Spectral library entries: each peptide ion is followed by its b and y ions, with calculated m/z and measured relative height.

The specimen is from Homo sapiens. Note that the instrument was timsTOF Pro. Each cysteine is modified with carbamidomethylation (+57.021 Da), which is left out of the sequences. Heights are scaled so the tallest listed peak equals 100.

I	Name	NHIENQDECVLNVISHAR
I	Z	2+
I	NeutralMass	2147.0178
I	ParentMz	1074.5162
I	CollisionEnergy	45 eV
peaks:
470.2470:100 = y4
851.3642:39 = b7
682.3995:33 = y6
494.2358:23 = b4
583.3311:17 = y5
980.4068:8 = b8
$$$$

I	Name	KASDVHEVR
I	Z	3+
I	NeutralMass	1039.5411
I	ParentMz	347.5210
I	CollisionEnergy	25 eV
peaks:
540.2889:100 = y4
403.2299:39 = y3
274.1874:34 = y2
639.3573:33 = y5
270.6481:31 = y4++
384.1878:18 = b7++
421.2118:16 = y7++
377.6957:16 = y6++
320.1823:14 = y5++
287.1714:14 = b3
402.1983:13 = b4
841.4163:9 = y7
754.3842:7 = y6
$$$$

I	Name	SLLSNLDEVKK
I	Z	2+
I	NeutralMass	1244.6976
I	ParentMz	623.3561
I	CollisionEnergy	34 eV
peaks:
503.3188:100 = y4
275.2078:71 = y2
314.2074:54 = b3
731.4298:54 = y6
1045.5887:54 = y9
401.2395:43 = b4
374.2762:41 = y3
932.5048:37 = y8
618.3457:35 = y5
845.4727:30 = y7
872.4360:28 = b8
515.2824:24 = b5
743.3934:19 = b7
$$$$

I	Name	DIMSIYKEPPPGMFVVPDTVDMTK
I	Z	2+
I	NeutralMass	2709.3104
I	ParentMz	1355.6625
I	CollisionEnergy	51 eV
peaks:
851.4332:100 = b7
694.3440:86 = y6
560.2748:84 = b5
379.2010:68 = y3
980.4758:68 = b8
494.2279:40 = y4
1005.4921:23 = y9
906.4237:18 = y8
1536.7437:18 = y14
$$$$

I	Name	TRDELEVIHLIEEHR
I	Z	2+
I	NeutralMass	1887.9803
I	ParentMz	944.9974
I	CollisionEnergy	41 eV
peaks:
683.3471:100 = y5
744.3522:68 = b6
258.1561:63 = b2
441.2205:52 = y3
312.1779:47 = y2
373.1830:39 = b3
933.4901:39 = y7
1145.6426:16 = y9
1387.7692:14 = y11
$$$$

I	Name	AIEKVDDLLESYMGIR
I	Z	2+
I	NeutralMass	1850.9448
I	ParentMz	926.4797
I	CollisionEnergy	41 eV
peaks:
884.4724:100 = b8
639.3283:94 = y5
1081.5710:85 = y9
726.3604:76 = y6
541.3344:60 = b5
442.2660:57 = b4
476.2650:51 = y4
968.4870:48 = y8
855.4029:39 = y7
314.1711:35 = b3
1126.5990:35 = b10
997.5565:31 = b9
345.2245:30 = y3
1196.5980:30 = y10
771.3883:29 = b7
1311.6249:25 = y11
656.3614:15 = b6
1410.6934:13 = y12
$$$$

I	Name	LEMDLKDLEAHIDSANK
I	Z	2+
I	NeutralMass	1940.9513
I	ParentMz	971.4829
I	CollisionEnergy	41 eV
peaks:
784.3948:100 = y7
984.4745:98 = y9
261.1557:92 = y2
1087.5339:81 = b9
534.2518:71 = y5
1097.5586:58 = y10
730.3804:56 = b6
647.3359:54 = y6
845.4073:37 = b7
419.2249:19 = y4
489.2014:19 = b4
855.4319:17 = y8
$$$$

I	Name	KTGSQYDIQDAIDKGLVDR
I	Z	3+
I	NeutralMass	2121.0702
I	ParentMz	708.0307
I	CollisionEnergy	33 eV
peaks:
511.2511:100 = b9++
729.3834:90 = y13++
915.5258:82 = y8
493.7851:79 = y9++
568.7646:77 = b10++
665.3253:67 = b6
974.4866:63 = b18++
551.2986:57 = y10++
780.3522:55 = b7
802.4418:54 = y7
344.2110:53 = y6++
810.8969:53 = b15++
946.9711:52 = y17++
290.1459:49 = y2
502.2984:48 = y4
810.9150:47 = y14++
671.8699:45 = y12++
997.4949:45 = y18++
287.1714:44 = b3
604.2831:44 = b11++
660.8251:44 = b12++
1101.5898:40 = y10
1320.6431:36 = b12
615.3279:35 = y11++
687.4148:34 = y6
986.5629:31 = y9
389.2143:27 = y3
502.2620:22 = b5
559.3198:22 = y5
458.2665:21 = y8++
893.4363:21 = b8
1207.5590:20 = b11
401.7245:19 = y7++
1136.5219:12 = b10
1021.4949:11 = b9
$$$$

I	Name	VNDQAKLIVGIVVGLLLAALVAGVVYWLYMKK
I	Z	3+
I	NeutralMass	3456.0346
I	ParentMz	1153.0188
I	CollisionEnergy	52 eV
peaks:
760.4640:100 = b15++
1153.6891:71 = y21++
519.8007:56 = b10++
703.9219:52 = b14++
944.5851:50 = b19++
625.8770:45 = b12++
569.3116:39 = y4
576.3428:39 = b11++
406.2483:35 = y3
675.4112:32 = b13++
909.0666:29 = b18++
682.3956:28 = y5
1001.1272:25 = b20++
1151.6783:24 = b11
1679.4904:9 = y31++
$$$$

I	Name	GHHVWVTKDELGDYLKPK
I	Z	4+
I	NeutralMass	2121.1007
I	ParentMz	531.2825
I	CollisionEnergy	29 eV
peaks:
382.2211:100 = y6++
820.4564:99 = y7
431.2150:71 = b4
332.1466:69 = b3
703.8799:61 = y12++
195.0876:56 = b2
595.2911:56 = b10++
653.3561:56 = y11++
680.3439:49 = b12++
817.4104:49 = b7
1177.6100:48 = y10
753.4141:47 = y13++
945.5054:47 = b8
530.7698:43 = b9++
485.3446:39 = y4
410.7318:37 = y7++
372.2605:36 = y3
617.2943:31 = b5
716.3627:29 = b6
648.4079:26 = y5
589.3086:24 = y10++
244.1656:23 = y2
763.4349:23 = y6
$$$$

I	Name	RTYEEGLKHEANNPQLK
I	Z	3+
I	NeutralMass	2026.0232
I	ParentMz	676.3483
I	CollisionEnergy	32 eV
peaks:
771.8684:100 = b13++
599.3511:86 = y5
525.7700:82 = y9++
884.4241:82 = b15++
674.8702:71 = y12++
713.3940:71 = y6
550.2620:62 = b4
260.1969:61 = y2
1050.5327:61 = y9
489.2562:58 = b8++
657.8255:54 = b11++
679.3046:54 = b5
557.7856:52 = b9++
622.3069:51 = b10++
485.3082:48 = y4
589.8174:37 = y10++
977.5051:37 = b8
421.2194:35 = b3
913.4738:32 = y8
736.3260:29 = b6
784.4312:29 = y7
885.4445:28 = y15++
849.4101:15 = b7
$$$$

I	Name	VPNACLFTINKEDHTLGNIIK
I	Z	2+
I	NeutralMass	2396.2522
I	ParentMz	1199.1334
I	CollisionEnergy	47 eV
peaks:
655.3232:100 = b6
802.3916:46 = b7
544.3453:45 = y5
758.4771:45 = y7
542.2391:39 = b5
895.5359:21 = y8
$$$$